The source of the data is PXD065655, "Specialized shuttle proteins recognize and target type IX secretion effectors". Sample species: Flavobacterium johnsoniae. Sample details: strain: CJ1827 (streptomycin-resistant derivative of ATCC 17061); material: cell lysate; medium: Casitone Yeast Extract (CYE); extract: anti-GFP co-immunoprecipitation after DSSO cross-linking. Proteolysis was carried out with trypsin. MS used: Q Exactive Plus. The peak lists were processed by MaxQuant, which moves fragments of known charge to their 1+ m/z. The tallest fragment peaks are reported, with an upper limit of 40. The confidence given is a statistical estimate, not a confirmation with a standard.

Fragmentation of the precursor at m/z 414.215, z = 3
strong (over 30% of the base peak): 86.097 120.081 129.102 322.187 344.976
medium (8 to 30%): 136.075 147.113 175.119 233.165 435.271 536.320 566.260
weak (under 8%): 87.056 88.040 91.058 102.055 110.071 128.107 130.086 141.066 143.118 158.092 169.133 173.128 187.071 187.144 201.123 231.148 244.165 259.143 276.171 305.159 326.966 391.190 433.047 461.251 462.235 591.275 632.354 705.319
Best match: FKADENTIFR - 98%
Molecular formula: C56H85N15O17
Calculated monoisotopic mass: 1239.6248 Da
Intensity explained: 49%
Bond coverage: 7 of 9
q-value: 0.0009
Protein's organism: Flavobacterium johnsoniae
Neutral mass: 1239.623 Da
Residues whose order the peaks leave open: F1-K2, A3-D4
Assigned peaks: 175.12 = y1, 322.19 = y2, 435.27 = y3, 536.32 = y4, 276.17 = b2, 462.24 = b4, 591.28 = b5, 705.32 = b6, 158.09 = y1-17, 305.16 = y2-17, 632.35 = y5-18, 259.14 = b2-17, 187.07 = int AD, 86.10 = imm. L/I, 87.06 = imm. N, 88.04 = imm. D, 102.06 = imm. E, 120.08 = imm. F